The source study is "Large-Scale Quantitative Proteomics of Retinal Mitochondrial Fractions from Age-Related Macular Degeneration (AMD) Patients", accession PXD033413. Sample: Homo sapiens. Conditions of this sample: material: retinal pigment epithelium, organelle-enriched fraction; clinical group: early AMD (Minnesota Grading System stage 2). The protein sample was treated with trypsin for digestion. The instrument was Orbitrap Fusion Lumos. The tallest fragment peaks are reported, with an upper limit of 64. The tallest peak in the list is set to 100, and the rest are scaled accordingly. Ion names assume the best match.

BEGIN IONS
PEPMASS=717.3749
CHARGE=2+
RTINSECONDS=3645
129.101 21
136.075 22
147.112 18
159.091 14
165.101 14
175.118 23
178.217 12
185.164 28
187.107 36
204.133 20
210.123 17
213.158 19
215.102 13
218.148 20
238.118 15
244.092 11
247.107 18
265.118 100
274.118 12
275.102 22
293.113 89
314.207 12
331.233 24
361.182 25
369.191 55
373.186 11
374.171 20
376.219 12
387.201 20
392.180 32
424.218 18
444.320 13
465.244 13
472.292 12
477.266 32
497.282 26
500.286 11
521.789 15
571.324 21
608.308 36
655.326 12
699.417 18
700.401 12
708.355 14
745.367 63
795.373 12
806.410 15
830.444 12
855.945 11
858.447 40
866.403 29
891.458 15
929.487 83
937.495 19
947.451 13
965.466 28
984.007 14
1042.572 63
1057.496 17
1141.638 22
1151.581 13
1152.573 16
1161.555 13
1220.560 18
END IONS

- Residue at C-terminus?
  Lysine, written K.

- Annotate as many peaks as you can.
  147.112  y1 +K
204.133  y2 +G
376.219  y4 +TA
477.266  y5 +T
608.308  y6 +M
745.367  y7 +H
373.186  y7++
858.447  y8 +L
929.487  y9 +A
465.244  y9++
1042.572  y10 +I
521.789  y10++
1141.638  y11 +V
571.324  y11++
293.113  b2 +EY
392.180  b3 +V
129.101  y1-H2O
187.107  y2-NH3
275.102  b2-H2O
374.171  b3-H2O
265.118  a2
185.164  internal-VI-CO
213.158  internal-VI
136.075  Imm-Y

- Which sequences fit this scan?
  #1 EYVIALHMTTAGK (firm, 99%)

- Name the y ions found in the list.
  y1, y2, y4, y5, y6, y7, y8, y9, y10 and y11.

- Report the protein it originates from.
  Recoverin (RCVRN, P35243), residues 85 to 97.

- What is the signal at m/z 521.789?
  You are looking at y10++ at m/z 521.789, which corresponds to the last 10 residues (IALHMTTAGK), charge 2+.

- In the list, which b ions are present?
  b2 and b3.